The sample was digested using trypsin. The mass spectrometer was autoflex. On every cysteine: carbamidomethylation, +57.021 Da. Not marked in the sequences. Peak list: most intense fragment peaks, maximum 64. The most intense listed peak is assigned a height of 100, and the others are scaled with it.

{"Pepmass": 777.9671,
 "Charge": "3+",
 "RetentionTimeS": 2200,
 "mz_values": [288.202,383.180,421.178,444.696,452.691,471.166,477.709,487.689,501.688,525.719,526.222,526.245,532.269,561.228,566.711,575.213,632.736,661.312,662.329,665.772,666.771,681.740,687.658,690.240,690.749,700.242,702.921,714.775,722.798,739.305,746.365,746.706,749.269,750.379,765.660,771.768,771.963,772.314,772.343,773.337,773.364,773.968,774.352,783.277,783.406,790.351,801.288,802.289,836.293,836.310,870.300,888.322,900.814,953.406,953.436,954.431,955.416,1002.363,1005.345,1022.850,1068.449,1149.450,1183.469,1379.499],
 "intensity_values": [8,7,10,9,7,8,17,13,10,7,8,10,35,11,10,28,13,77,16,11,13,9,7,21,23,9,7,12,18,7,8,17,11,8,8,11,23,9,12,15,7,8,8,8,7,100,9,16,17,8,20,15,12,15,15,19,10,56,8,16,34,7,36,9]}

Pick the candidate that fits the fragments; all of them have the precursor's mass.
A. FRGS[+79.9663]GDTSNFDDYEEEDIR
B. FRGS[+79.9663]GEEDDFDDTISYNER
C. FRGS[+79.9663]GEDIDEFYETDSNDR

The peptide is FRGS[+79.9663]GDTSNFDDYEEEDIR (A). In terms of matched b and y ions, the counts are 23 for A, 0 for B and 0 for C.

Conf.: very strong, 99%
Fragment ions: 288.202 -> y(2) | 532.269 -> y(4) | 661.312 -> y(5) | 790.351 -> y(6) | 953.406 -> y(7) | 1068.449 -> y(8) | 1183.469 -> y(9) | 665.772 -> y(10)^2 | 722.798 -> y(11)^2 | 700.242 -> b(6) | 801.288 -> b(7) | 888.322 -> b(8) | 1002.363 -> b(9) | 501.688 -> b(9)^2 | 1149.450 -> b(10) | 575.213 -> b(10)^2 | 632.736 -> b(11)^2 | 1379.499 -> b(12) | 690.240 -> b(12)^2 | 771.768 -> b(13)^2 | 836.310 -> b(14)^2 | 900.814 -> b(15)^2 | 1022.850 -> b(17)^2 | 772.343 -> y(6)-18 | 773.337 -> y(6)-17 | 525.719 -> y(8)-18^2 | 526.222 -> y(8)-17^2 | 783.277 -> b(7)-18 | 870.300 -> b(8)-18 | 452.691 -> b(9)-98^2 | 566.711 -> b(10)-17^2 | 681.740 -> b(12)-17^2 | 771.963 -> parent-18^3